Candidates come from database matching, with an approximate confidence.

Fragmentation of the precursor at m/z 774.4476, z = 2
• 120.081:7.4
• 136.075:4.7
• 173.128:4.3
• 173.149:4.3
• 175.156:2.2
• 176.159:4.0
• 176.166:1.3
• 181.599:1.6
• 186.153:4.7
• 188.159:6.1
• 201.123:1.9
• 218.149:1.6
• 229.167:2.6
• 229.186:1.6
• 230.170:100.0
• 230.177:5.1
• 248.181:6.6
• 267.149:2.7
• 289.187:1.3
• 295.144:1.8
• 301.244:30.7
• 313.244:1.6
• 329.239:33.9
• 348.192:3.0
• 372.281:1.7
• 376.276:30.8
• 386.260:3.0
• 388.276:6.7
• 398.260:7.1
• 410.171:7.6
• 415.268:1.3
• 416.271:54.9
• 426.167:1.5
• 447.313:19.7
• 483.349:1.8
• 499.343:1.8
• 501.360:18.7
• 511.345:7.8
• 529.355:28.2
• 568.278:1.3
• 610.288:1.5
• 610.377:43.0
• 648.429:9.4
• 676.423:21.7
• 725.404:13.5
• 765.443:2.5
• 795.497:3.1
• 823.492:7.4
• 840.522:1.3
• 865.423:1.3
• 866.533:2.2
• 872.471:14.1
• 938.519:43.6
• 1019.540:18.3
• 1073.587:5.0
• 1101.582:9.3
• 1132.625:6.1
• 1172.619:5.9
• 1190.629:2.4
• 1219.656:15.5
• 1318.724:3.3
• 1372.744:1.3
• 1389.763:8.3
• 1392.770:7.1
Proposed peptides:
1) [+229.1629]-VSIFFDYAK[+229.1629], 99%
Modified residues: a TMT 6/10/11-plex tag on the N-terminus and a TMT 6/10/11-plex tag on K9; Chemical formula: C70[13C]8H116N12[15N]2O18; Calculated monoisotopic mass: 1546.8801 Da; Precursor mass error: +0.3 ppm; Bond coverage: 8 of 8; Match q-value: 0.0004; Protein: V-type proton ATPase subunit H (Atp6v1h, A0A8I5ZWI2); Location: 108-116
Explained peaks:
230.170: intact tag
416.271: b2+
938.519: b6+
610.377: y3+
329.239: b1+
376.276: y1+
301.244: a1+
529.355: b3+
676.423: b4+
447.313: y2+
501.360: a3+
1019.540: y6+
1219.656: y8+
872.471: y5+
725.404: y4+
648.429: a4+
1101.582: b7+
511.345: b3-H2O+
410.171: int FFD
120.081: F immonium
823.492: b5+
398.260: b2-H2O+
388.276: a2+
1132.625: y7+
1172.619: b8+
1073.587: a7+
136.075: Y immonium
173.128: int SI-CO
795.497: a5+
348.192: int SIF
267.149: int FF-CO
765.443: precursor-H2O++
201.123: int SI
295.144: int FF
426.167: int FDY

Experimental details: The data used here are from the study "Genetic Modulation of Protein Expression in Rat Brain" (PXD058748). Origin (species): Rattus norvegicus. The sample: material: whole brain. Digestion enzyme: trypsin. Instrument used: Orbitrap Fusion. Fragmentation used: HCD.